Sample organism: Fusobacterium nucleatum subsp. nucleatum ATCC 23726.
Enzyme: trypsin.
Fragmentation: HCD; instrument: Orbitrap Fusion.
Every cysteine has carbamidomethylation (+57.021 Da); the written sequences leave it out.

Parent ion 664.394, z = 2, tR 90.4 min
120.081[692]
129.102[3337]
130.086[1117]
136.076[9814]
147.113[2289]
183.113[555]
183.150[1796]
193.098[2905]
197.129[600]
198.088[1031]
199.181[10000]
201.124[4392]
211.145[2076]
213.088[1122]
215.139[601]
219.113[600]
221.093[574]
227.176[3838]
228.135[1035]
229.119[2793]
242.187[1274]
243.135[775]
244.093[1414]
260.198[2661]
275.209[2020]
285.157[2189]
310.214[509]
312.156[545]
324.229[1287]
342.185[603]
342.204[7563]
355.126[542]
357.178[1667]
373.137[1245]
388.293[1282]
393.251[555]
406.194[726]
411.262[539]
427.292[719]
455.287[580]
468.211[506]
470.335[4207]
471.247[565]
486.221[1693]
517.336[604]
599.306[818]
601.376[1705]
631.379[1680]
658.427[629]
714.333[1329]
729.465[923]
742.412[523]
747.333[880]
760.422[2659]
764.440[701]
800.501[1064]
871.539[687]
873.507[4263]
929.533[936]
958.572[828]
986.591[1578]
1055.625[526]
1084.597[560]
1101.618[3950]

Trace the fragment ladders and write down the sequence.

Given a precursor m/z of 664.394 and a charge of 2+, the neutral mass equals 1326.773 Da.

For the y series, read from the C-terminus and start from water plus a proton (19.018):
y1 147.113: +128.095 = K
y2 275.209: +128.096 = K
y3 388.293: +113.084 = L/I
y4 517.336: +129.043 = E
y5 631.379: +114.043 = N
y6 760.422: +129.043 = E
y7 873.507: +113.085 = L/I
y8 986.591: +113.084 = L/I
y9 1101.618: +115.027 = D
From the last y ion to the intact peptide (MH+): 226.16 = tentatively L/I + L/I

Start at 1.007 (a proton) and follow the b series from the N-terminus:
b2 227.176: +226.169 = tentatively L/I + L/I
b3 342.204: +115.028 = D
b4 455.287: +113.083 = L/I

What the steps support is [226.169 Da]DLLENELKK; they leave the rest open. L = Leu or Ile.

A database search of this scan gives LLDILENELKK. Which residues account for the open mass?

Gap 226.169 -> LL (226.168)
The peptide's calculated mass is 1326.776 Da.

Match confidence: confident, 99%
Peak assignments:
- 129.102: y1-H2O
- 130.086: y1-NH3
- 147.113: y1
- 199.181: a2
- 227.176: b2
- 275.209: y2
- 342.204: b3
- 355.126: ENE-H2O internal
- 357.178: LEN internal
- 373.137: ENE internal
- 388.293: y3
- 427.292: a4
- 455.287: b4
- 471.247: DILE internal
- 486.221: LENE internal
- 517.336: y4
- 631.379: y5
- 742.412: y6-H2O
- 760.422: y6
- 873.507: y7
- 986.591: y8
- 1084.597: y9-NH3
- 1101.618: y9
Looks chimeric with: VSSPSAAASLILGR [z=2] - y6 658.427, y7 729.465, y8 800.501, y9 871.539, y10 958.572, y11 1055.625